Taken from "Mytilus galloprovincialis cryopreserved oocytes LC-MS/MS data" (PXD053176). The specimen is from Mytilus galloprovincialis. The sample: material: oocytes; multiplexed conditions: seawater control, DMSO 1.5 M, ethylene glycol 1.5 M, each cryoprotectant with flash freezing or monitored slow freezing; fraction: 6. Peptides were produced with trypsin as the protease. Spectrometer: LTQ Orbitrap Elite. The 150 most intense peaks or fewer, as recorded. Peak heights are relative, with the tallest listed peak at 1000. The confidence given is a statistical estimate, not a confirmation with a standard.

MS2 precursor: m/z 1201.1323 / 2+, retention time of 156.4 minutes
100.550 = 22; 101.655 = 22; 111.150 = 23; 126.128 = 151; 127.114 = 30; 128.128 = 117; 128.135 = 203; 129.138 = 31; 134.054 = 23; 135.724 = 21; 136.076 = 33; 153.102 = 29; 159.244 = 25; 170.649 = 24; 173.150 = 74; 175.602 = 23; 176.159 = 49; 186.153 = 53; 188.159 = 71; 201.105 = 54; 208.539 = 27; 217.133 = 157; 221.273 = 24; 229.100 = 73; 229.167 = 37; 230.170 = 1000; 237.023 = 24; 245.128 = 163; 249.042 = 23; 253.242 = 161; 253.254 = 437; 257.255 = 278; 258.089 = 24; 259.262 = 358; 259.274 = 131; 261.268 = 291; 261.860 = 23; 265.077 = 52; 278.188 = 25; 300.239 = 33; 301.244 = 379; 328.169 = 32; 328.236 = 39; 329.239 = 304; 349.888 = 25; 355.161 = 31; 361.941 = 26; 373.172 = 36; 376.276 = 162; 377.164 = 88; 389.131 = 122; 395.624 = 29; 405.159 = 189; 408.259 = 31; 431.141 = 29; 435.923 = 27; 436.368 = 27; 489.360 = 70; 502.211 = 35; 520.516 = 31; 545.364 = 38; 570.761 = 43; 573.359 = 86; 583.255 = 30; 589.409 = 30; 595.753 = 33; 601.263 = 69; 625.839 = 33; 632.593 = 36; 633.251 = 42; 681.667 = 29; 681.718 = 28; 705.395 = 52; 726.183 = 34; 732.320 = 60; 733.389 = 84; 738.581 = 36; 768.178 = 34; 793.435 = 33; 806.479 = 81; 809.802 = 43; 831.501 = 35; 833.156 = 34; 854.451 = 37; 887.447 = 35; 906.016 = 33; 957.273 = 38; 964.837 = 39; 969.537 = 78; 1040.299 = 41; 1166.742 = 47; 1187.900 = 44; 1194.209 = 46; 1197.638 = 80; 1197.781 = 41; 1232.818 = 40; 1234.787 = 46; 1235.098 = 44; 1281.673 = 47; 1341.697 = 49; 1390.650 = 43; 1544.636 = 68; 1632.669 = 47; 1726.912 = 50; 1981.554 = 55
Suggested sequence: [TMT6plex]-VPFC[Carbamidomethyl]PMVGSEVYSTEIK[TMT6plex] - very high
Calculated monoisotopic mass: 2400.2475 Da
Precursor error: +1.1 ppm
Share of listed intensity explained: 37%
Protein match: RuvB-like helicase (MGAL_10B093938, A0A8B6CPS6)
Organism: Mytilus galloprovincialis
Order not fixed by the main ion series: P2-F3, P5-V7, G8-S9, E10-V11, S13-E15
Explained peaks:
- tag ion, 230.170
- a1, 301.244
- b1, 329.239
- reporter ion, 128.135
- y1, 376.276
- reporter ion, 126.128
- reporter ion, 128.128
- b3, 573.359
- b4, 733.389
- y5, 806.479
- y8, 1197.638
- y6, 969.537
- y2, 489.360
- a4, 705.395
- y10, 1341.697
- a3, 545.364
- imm(Y), 136.076
- reporter ion, 129.138